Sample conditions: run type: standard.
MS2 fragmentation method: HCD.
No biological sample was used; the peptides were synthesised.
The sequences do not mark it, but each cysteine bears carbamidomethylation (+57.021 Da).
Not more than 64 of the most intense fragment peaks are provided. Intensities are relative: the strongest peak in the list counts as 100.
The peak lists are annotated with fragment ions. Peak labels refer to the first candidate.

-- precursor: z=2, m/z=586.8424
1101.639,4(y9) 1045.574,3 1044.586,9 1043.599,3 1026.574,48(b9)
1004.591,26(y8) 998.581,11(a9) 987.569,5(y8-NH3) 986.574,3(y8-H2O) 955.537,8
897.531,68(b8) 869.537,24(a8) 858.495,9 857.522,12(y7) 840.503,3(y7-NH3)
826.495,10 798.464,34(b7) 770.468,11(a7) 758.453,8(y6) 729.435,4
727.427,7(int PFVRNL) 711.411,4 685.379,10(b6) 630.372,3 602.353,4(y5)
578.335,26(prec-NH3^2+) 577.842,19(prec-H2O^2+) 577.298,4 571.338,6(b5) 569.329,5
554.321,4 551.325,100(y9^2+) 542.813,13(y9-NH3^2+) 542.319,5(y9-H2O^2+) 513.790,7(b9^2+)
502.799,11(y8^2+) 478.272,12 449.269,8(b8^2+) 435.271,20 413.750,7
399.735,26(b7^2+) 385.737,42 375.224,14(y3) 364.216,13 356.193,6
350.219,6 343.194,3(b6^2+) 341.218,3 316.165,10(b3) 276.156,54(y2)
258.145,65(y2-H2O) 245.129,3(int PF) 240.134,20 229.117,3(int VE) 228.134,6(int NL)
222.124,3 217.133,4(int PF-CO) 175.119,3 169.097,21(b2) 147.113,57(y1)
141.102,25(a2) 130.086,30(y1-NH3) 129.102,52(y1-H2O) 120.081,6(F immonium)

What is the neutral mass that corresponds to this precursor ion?
Multiplying (m/z − 1.00728) by 2 gives a neutral mass of 1171.670 Da.

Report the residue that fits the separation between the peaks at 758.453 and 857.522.
Gap of 99.069 observed, consistent with residue mass 99.068 for valine (V).

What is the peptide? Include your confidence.
APFVRNLVEK [0.99]

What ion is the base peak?
m/z: 551.325 | Ion: y9^2+ | Description: the last 9 residues (PFVRNLVEK), charge 2+

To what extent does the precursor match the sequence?
We calculate m/z 586.8429, so the error is -0.9 ppm.

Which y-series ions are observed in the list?
y1, y2, y3, y5, y6, y7, y8 and y9.